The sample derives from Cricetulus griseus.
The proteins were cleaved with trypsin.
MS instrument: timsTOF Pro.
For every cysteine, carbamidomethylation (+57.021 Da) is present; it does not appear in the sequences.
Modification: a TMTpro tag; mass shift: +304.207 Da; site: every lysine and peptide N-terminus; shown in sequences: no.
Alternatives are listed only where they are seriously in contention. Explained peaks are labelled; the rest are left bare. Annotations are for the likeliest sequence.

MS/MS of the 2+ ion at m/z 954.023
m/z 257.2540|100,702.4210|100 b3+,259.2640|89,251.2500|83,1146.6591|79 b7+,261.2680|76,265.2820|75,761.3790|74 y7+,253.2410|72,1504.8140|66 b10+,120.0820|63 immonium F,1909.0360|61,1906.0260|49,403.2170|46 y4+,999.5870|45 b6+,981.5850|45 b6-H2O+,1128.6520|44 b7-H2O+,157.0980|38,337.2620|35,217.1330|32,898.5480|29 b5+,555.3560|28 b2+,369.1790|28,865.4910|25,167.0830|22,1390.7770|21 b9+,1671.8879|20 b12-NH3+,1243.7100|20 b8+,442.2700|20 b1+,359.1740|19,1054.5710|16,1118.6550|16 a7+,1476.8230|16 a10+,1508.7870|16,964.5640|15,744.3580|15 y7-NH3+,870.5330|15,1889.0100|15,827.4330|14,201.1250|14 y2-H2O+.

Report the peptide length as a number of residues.
Peptide length = 14 residues.

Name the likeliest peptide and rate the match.
HIFPVTFPFNPSSL
Conf.: 99%

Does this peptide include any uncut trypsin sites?
None.